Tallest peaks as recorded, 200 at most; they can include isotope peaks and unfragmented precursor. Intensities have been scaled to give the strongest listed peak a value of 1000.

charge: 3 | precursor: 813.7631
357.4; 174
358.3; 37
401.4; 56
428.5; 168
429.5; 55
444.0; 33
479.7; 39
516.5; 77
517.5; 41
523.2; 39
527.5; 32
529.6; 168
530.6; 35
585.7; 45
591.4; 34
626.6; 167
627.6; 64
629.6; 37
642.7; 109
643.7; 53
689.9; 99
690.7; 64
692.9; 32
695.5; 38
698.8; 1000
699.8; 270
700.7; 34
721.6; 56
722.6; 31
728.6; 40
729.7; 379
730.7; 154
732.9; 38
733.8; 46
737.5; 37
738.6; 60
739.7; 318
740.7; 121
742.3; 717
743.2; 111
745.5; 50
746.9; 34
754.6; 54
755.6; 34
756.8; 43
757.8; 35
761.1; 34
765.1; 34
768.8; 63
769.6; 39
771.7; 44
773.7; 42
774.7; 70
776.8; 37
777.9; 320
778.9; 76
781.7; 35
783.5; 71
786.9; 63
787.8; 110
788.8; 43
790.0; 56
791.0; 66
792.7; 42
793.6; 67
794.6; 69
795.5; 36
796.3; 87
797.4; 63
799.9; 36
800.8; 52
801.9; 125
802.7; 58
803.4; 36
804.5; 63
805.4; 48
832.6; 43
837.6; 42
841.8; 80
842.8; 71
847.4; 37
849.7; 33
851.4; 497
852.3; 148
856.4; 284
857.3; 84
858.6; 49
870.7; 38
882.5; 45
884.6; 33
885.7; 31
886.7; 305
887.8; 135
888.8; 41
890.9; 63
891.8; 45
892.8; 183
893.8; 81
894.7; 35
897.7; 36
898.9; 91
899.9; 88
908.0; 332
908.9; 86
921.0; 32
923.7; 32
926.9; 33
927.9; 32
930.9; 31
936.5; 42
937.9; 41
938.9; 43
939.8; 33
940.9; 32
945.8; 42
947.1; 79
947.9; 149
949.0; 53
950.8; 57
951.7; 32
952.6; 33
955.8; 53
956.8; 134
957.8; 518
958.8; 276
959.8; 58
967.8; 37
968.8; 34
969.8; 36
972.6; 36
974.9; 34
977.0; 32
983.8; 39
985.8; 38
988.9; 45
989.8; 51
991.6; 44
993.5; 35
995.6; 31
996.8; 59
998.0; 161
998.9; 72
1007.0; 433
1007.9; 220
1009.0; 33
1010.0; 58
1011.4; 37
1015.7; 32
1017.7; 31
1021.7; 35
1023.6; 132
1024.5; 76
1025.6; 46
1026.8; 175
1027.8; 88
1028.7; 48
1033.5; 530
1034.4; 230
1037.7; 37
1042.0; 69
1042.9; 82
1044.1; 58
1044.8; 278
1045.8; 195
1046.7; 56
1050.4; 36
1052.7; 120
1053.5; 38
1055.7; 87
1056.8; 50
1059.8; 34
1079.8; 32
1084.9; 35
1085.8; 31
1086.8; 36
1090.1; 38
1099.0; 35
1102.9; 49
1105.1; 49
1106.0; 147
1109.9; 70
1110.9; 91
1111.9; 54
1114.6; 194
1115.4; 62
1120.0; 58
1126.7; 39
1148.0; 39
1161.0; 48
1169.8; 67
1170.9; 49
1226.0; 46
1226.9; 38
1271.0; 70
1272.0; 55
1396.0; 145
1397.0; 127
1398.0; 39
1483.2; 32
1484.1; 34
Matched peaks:
357.4  y3
358.3  y3+i
428.5  y4
429.5  y4+i
527.5  b6
529.6  y5
530.6  y5+i
626.6  b7
627.6  b7+i
642.7  y6
643.7  y6+i
698.8  y12^2
729.7  y7
730.7  y7+i
739.7  b8
740.7  b8+i
742.3  y13^2
777.9  y14^2
851.4  y15^2
856.4  b16^2
886.7  b9
887.8  b9+i
892.8  y8
893.8  y8+i
957.8  b10
958.8  b10+i
1007.0  b19^2
1026.8  b11-H2O
1027.8  b11-H2O+i
1033.5  b20-H2O^2
1044.8  b11
1045.8  b11+i
1114.6  y21^2
1169.8  y10
1396.0  y12
1397.0  y12+i
Suggested sequence: VLGADAVLFASPEYNYSITAPLK [0.99]
Calculated mass: 2438.2733 Da | Intensity explained: 47% | Cleavages seen: 14 of 22 | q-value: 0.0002 | Stretches of unproven order: V1-L2, G3-A6, P12-E13, Y14-N15, P21-K23

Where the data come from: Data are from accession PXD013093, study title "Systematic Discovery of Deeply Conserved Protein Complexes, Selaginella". The sample derives from Selaginella moellendorffii. Recorded for this sample: run type: fraction series; material: green tissue; extract: native protein extract, size exclusion chromatography; fraction: SEC fraction 23. Proteolysis was carried out with trypsin. Measured on Orbitrap Fusion Lumos. Low-resolution MS/MS; allow 0.5 m/z on fragment masses.